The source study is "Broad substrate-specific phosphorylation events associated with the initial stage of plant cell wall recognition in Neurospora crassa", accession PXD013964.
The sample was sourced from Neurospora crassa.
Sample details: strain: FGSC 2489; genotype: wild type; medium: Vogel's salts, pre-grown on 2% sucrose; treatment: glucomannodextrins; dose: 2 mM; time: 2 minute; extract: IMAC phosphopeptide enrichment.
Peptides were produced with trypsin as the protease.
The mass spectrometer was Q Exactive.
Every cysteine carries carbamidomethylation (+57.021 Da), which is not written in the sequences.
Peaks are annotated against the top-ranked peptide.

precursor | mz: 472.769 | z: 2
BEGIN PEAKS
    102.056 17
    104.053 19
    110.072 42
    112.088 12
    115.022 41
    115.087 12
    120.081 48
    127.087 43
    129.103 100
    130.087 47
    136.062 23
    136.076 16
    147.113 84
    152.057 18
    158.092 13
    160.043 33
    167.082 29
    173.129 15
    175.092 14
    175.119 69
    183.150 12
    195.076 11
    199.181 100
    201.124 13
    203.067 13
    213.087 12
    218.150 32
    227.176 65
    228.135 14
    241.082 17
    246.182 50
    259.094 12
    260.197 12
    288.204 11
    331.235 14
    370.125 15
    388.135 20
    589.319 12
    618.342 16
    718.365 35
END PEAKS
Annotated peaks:
imm(E)	102.06
y_1-18	129.10
y_1-17	130.09
y_1	147.11
a_2	199.18
y_2-17	201.12
y_2	218.15
b_2	227.18
y_3	331.24
internal EEE-18	370.13
internal EEE	388.14
y_5	589.32
y_6	718.37
Best candidate: LIEEELAK [99%]
PTMs: none
Calculated mass: 943.5226 Da
Explained intensity: 47%
Cleavages seen: 5 of 7
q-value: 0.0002
Protein's organism: Neurospora crassa
Stretches of unproven order: none